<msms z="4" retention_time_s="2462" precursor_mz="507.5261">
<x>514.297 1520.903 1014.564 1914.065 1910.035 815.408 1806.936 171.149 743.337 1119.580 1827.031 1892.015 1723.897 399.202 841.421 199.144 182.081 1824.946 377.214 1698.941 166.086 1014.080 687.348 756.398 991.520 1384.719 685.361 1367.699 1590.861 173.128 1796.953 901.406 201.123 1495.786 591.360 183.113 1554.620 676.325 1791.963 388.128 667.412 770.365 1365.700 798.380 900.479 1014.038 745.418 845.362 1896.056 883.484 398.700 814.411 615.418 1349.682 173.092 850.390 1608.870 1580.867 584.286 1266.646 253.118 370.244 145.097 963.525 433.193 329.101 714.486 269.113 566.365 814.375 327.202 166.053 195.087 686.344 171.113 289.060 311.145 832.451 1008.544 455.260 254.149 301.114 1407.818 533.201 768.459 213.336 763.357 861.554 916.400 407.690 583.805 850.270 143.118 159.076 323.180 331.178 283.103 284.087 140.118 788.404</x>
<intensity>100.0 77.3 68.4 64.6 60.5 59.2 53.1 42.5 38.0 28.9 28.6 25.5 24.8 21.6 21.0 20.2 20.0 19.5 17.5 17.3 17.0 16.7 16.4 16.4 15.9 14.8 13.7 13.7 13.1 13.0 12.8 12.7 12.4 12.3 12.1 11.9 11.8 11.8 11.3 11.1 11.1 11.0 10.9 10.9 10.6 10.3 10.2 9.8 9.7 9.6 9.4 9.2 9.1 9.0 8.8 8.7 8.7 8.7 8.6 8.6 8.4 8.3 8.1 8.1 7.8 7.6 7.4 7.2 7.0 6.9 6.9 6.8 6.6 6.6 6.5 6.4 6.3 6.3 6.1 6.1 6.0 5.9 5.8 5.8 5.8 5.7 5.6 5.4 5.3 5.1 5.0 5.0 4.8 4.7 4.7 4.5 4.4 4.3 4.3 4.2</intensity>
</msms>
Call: HGVKFREHQFTKIDTIA
Probability correct: 90%
Calculated mass: 2026.0748 Da
Error: +0.2 ppm
Backbone bonds with an ion: 9 of 16
From protein: Ephrin type-A receptor 3 (EPHA3, P29320)
Protein positions: 131-147
Taxon: Homo sapiens
Precursor neutral mass: 2026.075 Da
Residues whose order the peaks leave open: H1-G2, V3-H8, I16-A17
Assignments: {"b(2)": 195.087, "b(8)": 991.520, "b(8)+++": 331.178, "b(9)": 1119.580, "b(10)": 1266.646, "b(11)": 1367.699, "b(12)": 1495.786, "b(13)": 1608.870, "b(14)": 1723.897, "b(15)": 1824.946, "b(11)-H2O": 1349.682, "b(13)-H2O": 1590.861, "b(15)-H2O": 1806.936, "a(8)": 963.525, "a(13)": 1580.867, "a(15)": 1796.953, "precursor++": 1014.038}

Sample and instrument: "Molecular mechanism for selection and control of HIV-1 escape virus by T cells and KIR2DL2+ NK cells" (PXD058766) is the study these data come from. The study's record names Homo sapiens and Human immunodeficiency virus 1. Experimental condition: strain: CD4.221-C*12:02; material: B lymphoblastoid cells; treatment: HIV-1 NL4-3 infection; genotype: virus wild type; time: 3 days post infection; extract: HLA class I peptides (W6/32 immunoprecipitation); fraction: odd fraction pool. These are peptides measured without any protease digest. Spectrometer: Q Exactive HF.